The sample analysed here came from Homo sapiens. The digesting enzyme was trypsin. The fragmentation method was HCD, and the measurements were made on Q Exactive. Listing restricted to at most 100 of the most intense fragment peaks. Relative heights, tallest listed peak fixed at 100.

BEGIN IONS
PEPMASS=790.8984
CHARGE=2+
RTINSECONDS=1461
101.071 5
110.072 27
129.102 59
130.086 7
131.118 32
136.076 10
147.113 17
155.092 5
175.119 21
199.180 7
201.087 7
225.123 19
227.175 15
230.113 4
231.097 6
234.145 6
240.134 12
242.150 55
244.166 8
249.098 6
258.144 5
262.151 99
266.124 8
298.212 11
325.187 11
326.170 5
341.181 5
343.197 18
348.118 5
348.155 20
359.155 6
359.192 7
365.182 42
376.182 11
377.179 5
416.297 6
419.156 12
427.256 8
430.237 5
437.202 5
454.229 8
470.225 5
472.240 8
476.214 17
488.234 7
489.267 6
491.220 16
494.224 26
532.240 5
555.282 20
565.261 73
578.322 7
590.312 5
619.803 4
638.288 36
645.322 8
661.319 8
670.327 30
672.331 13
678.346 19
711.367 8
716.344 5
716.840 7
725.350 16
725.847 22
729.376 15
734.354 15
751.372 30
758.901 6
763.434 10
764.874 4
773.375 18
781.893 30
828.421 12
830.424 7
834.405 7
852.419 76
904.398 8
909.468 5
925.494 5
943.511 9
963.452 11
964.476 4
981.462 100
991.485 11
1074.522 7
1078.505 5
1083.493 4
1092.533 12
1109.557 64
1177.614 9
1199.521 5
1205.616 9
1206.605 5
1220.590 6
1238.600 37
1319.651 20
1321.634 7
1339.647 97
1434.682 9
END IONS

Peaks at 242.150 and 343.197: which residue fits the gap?
They sit 101.047 apart, and that matches threonine (T) (residue mass 101.048).

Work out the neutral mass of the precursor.
First m/z − 1.00728, then × 2: 1579.782 Da.

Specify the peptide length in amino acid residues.
Residues: 13.

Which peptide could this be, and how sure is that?
LQTEKETLFNDSR (99%)

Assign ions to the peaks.
981.462 is y8, 262.151 is y2, 1339.647 is y11, 852.419 is y7, 1109.557 is y9, 242.150 is b2, 1238.600 is y10, 638.288 is y5, 670.327 is y11 2+, 751.372 is y6, 781.893 is prec-H2O 2+, 725.847 is y12-NH3 2+, 175.119 is y1, 555.282 is y9 2+, 1319.651 is b11, 225.123 is b2-NH3, 343.197 is b3, 491.220 is y4, 725.350 is y12-H2O 2+, 734.354 is y12 2+, 729.376 is b6, 240.134 is int(EK-H2O), 1092.533 is y9-NH3, 963.452 is y8-H2O, 325.187 is b3-H2O, 943.511 is b8, 454.229 is b4-H2O, 472.240 is b4, 711.367 is b6-H2O, 661.319 is y11-H2O 2+, 1321.634 is y11-H2O, 830.424 is b7, 834.405 is y7-H2O, 488.234 is int(TEKE), 359.192 is int(TEK), 231.097 is int(TE), 1220.590 is y10-H2O, 359.155 is int(QTE), 326.170 is b3-NH3, 377.179 is y3, 258.144 is int(EK), 101.071 is immonium Q, 341.181 is int(TEK-H2O), 925.494 is b8-H2O, 230.113 is int(QT), 619.803 is y10 2+
Probably co-isolated: LRTEGDGVYTLNDK [z=2] - 147.113 is y1, 376.182 is y3, 489.267 is y4, 590.312 is y5, 672.331 is b6, 828.421 is b8, 909.468 is y8, 991.485 is b9, 1205.616 is b11, 1434.682 is b13